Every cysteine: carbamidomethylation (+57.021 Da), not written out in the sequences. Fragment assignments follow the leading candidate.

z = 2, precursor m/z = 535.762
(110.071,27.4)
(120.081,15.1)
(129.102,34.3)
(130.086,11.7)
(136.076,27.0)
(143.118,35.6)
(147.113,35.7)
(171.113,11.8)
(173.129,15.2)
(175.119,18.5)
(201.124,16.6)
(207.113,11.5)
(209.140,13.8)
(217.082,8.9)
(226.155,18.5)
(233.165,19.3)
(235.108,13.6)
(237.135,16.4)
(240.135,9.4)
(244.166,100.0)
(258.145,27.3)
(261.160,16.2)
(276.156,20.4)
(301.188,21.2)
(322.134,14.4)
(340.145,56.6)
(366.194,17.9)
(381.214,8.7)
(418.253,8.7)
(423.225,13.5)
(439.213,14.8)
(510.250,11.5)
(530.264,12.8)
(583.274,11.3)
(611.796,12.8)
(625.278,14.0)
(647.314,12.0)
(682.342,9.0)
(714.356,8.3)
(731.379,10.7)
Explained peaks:
| m/z | ion |
|---|---|
| 147.113 | y1 |
| 244.166 | y2 |
| 731.379 | y7 |
| 366.194 | y7(2+) |
| 340.145 | b3 |
| 439.213 | b4 |
| 510.250 | b5 |
| 129.102 | y1-18 |
| 130.086 | y1-17 |
| 226.155 | y2-18 |
| 714.356 | y7-17 |
| 322.134 | b3-18 |
| 110.071 | imm H |
Leading candidate: AMHVAAMDPK, 0.99
Chemical formula: C45H75N13O13S2
Calculated monoisotopic mass: 1069.5049 Da
Explained intensity: 46%
Backbone bonds with an ion: 5 of 9
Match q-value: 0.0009
From protein: Elongation factor Ts (tsf, Q8R600)
Location: 186-195

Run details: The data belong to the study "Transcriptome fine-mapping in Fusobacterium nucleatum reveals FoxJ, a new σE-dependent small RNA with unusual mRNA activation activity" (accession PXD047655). The specimen is from Fusobacterium nucleatum subsp. nucleatum ATCC 23726. The sample: strain: ATCC 23726; material: cells; genome: NZ_CP028109.1. The protease used was trypsin. Run on Orbitrap Fusion, fragmented with HCD.